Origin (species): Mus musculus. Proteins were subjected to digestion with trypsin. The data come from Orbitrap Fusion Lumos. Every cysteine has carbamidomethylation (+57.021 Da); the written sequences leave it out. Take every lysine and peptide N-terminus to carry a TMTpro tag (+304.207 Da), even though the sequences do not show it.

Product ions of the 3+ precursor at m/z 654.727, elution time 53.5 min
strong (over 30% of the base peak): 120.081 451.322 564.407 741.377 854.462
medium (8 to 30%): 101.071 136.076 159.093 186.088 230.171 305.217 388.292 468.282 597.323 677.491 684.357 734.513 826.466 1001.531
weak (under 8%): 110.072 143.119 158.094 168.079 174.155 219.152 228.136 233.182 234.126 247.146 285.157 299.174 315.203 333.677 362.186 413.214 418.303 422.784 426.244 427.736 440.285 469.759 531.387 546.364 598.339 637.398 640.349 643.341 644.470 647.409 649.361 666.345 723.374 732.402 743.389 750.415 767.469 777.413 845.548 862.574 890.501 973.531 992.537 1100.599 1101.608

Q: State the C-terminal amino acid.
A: Lysine [K].

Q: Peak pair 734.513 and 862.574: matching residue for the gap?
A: For a gap of 128.061, the match is glutamine (Q), with residue mass 128.059.

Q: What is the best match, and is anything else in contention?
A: YESGLFVQGLLK
Confidence in the match: almost certain, 99%

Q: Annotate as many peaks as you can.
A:
451.32,y1
564.41,y2
677.49,y3
734.51,y4
862.57,y5
468.28,b1
597.32,b2
684.36,b3
741.38,b4
854.46,b5
1001.53,b6
1100.60,b7
845.55,y5-NH3
666.35,b3-H2O
723.37,b4-H2O
440.29,a1
826.47,a5
973.53,a6
158.09,internal QG-CO
186.09,internal QG
219.15,internal FV-CO
228.14,internal VQ
247.15,internal FV
285.16,internal VQG
299.17,internal QGL
101.07,immonium Q
120.08,immonium F
136.08,immonium Y
305.22,tag ion

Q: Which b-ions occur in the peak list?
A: b1, b2, b3, b4, b5, b6 and b7.

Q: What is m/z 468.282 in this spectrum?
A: That peak, m/z 468.282, is b1: the first residue (Y), charge 1+.